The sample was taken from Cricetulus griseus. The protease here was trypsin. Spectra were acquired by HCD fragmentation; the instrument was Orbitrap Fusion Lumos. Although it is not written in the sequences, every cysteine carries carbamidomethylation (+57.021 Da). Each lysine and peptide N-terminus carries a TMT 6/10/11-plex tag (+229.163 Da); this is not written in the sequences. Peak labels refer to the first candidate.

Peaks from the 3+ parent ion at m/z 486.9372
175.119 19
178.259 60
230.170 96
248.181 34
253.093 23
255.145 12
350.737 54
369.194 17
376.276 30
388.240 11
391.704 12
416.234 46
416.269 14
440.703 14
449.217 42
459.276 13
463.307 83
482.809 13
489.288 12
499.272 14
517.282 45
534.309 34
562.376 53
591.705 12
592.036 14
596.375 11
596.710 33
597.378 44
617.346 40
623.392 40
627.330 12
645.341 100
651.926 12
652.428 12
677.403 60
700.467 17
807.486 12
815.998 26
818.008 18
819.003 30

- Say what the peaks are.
  376.276 = y1; 463.307 = y2; 562.376 = y3; 677.403 = y4; 416.234 = b2; 517.282 = b3; 645.341 = b4; 391.704 = b5 2+; 449.217 = b6 2+; 499.272 = b3-H2O; 627.330 = b4-H2O; 440.703 = b6-NH3 2+; 388.240 = a2; 489.288 = a3; 617.346 = a4; 253.093 = int. HD; 230.170 = cleaved tag

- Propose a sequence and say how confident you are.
  GETQHDVSK
Estimated confidence: 0.99